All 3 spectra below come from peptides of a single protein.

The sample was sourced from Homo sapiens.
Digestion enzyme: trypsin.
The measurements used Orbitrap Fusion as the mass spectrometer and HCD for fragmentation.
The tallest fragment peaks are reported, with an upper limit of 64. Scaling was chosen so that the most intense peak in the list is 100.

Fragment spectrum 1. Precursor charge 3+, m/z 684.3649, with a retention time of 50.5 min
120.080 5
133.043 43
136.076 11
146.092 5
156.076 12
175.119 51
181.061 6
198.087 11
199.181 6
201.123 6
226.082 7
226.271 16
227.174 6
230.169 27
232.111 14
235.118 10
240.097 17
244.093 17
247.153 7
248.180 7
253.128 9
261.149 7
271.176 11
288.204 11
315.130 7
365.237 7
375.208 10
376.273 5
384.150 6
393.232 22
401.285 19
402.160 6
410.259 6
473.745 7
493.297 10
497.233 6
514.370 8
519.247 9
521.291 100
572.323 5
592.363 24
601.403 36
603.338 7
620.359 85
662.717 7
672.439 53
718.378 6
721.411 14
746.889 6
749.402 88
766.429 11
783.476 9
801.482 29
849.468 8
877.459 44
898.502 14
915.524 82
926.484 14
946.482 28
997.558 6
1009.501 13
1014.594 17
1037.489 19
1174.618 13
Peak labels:
- 521.291: b2
- 749.402: b4
- 620.359: b3
- 915.524: y8
- 672.439: y6
- 175.119: y1
- 877.459: b5
- 133.043: immonium C(cam)
- 601.403: y5
- 801.482: y7
- 230.169: tag ion
- 592.363: a3
- 393.232: b1
- 401.285: y3
- 1037.489: b6
- 244.093: int NE
- 1014.594: y9
- 721.411: a4
- 898.502: y8-NH3
- 1009.501: a6
- 1174.618: y10
- 271.176: y2-NH3
- 288.204: y2
- 136.076: immonium Y
- 493.297: a2
- 783.476: y7-H2O
- 849.468: a5
- 514.370: y4
- 226.082: int NE-H2O
- 315.130: int NEA
- 365.237: a1
- 603.338: b3-NH3
- 997.558: y9-NH3
- 201.123: int SI
- 402.160: int NEAS
- 227.174: int II
- 199.181: int II-CO
Hits:
  [+229.1629]-YQVEQC[+57.0215]VNEASIIIR (confident)

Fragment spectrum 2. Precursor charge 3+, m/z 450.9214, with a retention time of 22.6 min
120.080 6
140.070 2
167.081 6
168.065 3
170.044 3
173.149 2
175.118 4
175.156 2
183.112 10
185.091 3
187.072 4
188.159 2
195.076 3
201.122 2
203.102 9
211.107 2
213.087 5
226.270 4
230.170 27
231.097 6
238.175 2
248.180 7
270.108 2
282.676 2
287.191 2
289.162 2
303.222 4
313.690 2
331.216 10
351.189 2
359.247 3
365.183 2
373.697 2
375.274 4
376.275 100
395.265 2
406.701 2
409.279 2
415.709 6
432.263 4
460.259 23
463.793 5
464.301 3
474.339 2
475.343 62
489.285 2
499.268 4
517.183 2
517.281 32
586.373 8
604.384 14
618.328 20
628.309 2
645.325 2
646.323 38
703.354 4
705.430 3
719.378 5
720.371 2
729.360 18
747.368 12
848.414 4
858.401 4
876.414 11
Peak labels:
- 376.275: y1
- 475.343: y2
- 646.323: b4
- 517.281: b3
- 230.170: tag ion
- 460.259: b2
- 618.328: a4
- 729.360: b5-H2O
- 604.384: y3
- 747.368: b5
- 876.414: b6
- 331.216: b1
- 203.102: int ET-CO
- 586.373: y3-H2O
- 231.097: int ET
- 719.378: a5
- 213.087: int ET-H2O
- 848.414: a6
- 432.263: a2
- 187.072: int EG
- 499.268: b3-H2O
- 858.401: b6-H2O
- 303.222: a1
- 359.247: y1-NH3
- 705.430: y4
- 489.285: a3
- 238.175: y2(2+)
- 628.309: b4-H2O
Hits:
  [+229.1629]-TEGETEVK[+229.1629] (confident)

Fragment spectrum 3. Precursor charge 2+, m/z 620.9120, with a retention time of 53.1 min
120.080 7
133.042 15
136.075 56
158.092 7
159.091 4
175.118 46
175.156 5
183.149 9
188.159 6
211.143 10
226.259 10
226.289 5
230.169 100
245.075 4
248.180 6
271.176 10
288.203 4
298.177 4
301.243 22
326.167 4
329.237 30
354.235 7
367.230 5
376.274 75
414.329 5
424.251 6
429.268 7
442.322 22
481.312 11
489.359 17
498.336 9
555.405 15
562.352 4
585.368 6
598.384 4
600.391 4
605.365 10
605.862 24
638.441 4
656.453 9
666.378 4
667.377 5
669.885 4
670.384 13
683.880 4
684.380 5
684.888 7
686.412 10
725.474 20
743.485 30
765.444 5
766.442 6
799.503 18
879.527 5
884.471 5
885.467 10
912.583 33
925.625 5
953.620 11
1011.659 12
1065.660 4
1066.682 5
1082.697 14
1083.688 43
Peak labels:
- 230.169: tag ion
- 175.118: y1
- 912.583: y8
- 743.485: b5
- 329.237: b1
- 442.322: b2
- 301.243: a1
- 725.474: b5-H2O
- 799.503: y7
- 555.405: b3
- 953.620: b7
- 481.312: y4-NH3
- 271.176: y2-NH3
- 686.412: y6
- 656.453: b4
- 498.336: y4
- 158.092: y1-NH3
- 585.368: y5
- 925.625: a7
- 414.329: a2
- 288.203: y2
- 298.177: int SPL
- 638.441: b4-H2O
Hits:
  [+229.1629]-VILTSPLIR (confident)

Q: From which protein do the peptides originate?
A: Spermatid perinuclear RNA-binding protein (STRBP, Q96SI9).

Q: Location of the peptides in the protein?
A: TEGETEVK (58-65), YQVEQCVNEASIIIR (137-151), VILTSPLIR (162-170).

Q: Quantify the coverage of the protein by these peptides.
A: They cover 5% of the protein, 32 of its 672 residues.